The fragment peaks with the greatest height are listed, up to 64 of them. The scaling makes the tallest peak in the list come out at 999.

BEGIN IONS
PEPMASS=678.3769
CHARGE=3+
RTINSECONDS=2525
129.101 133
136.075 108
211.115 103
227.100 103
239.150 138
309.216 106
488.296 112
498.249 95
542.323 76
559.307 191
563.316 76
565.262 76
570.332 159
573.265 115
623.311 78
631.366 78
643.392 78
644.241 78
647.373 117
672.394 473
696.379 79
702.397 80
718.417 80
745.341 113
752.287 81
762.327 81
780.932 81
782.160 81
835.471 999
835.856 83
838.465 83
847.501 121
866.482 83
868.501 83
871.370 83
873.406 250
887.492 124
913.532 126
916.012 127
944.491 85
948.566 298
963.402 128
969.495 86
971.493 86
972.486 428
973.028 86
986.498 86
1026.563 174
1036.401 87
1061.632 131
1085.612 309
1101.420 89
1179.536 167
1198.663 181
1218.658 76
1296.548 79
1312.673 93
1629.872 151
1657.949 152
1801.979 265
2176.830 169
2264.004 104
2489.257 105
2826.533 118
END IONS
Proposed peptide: GDETVSRQVLIYLARELA (99%)
Modifications: none | Chemical formula: C89H149N25O29 | Monoisotopic mass: 2032.0953 Da | Error: +6.7 ppm | Protein match: Carboxypeptidase D (CPD, O75976) | Location: 140-157 | Organism: Homo sapiens | Neutral mass: 2032.109 Da | Stretches of unproven order: G1-E3, T4-R7, R15-E16, L17-A18
Fragment assignments: 136.08 -> Y immonium | 488.30 -> y4+ | 559.31 -> y5+ | 672.39 -> y6+ | 745.34 -> b7+ | 835.47 -> y7+ | 866.48 -> y15++ | 873.41 -> b8+ | 916.01 -> b16++ | 944.49 -> a9+ | 948.57 -> y8+ | 972.49 -> b9+ | 1061.63 -> y9+ | 1198.66 -> b11+

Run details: Sample organism: Homo sapiens. The sample: run type: fraction series; strain: IHW09013; material: HLA-homozygous B lymphoblastoid cells; medium: RPMI with 15% fetal bovine serum and sodium pyruvate; extract: HLA-DQ-bound peptides (SPVL3 antibody affinity eluate); fraction: RP-HPLC fraction 28. Keep in mind that nobody digested this sample with a protease before measuring it. Data acquired on TripleTOF 5600.